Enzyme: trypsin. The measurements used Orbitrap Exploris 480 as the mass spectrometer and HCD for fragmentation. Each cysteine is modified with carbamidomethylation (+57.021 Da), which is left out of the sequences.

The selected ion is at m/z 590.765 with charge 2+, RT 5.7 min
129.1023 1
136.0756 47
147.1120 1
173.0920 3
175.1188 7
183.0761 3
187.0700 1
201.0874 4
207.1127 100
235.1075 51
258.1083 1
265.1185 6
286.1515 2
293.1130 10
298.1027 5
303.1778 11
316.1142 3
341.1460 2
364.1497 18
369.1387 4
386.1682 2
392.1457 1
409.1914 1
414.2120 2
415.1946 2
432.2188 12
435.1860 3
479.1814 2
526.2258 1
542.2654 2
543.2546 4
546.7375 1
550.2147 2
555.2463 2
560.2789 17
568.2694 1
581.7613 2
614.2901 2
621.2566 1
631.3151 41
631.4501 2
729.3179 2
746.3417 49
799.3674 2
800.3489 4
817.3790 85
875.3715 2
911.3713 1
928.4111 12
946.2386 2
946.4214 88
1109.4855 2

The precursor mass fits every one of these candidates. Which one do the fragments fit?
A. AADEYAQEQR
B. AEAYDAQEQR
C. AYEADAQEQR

Candidate C.

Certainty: 0.99
Fragment assignments:
175.1188	y1
303.1778	y2
432.2188	y3
560.2789	y4
631.3151	y5
746.3417	y6
817.3790	y7
409.1914	y7^2+
946.4214	y8
1109.4855	y9
555.2463	y9^2+
235.1075	b2
364.1497	b3
435.1860	b4
550.2147	b5
621.2566	b6
286.1515	y2-17
414.2120	y3-18
415.1946	y3-17
542.2654	y4-18
543.2546	y4-17
614.2901	y5-17
729.3179	y6-17
799.3674	y7-18
800.3489	y7-17
928.4111	y8-18
546.7375	y9-17^2+
207.1127	a2
581.7613	p-18^2+
173.0920	internal-EA-28
183.0761	internal-EA-18
187.0700	internal-AD
201.0874	internal-EA
258.1083	internal-QE
265.1185	internal-YE-28
293.1130	internal-YE
298.1027	internal-EAD-18
316.1142	internal-EAD
386.1682	internal-QEQ
136.0756	immonium Y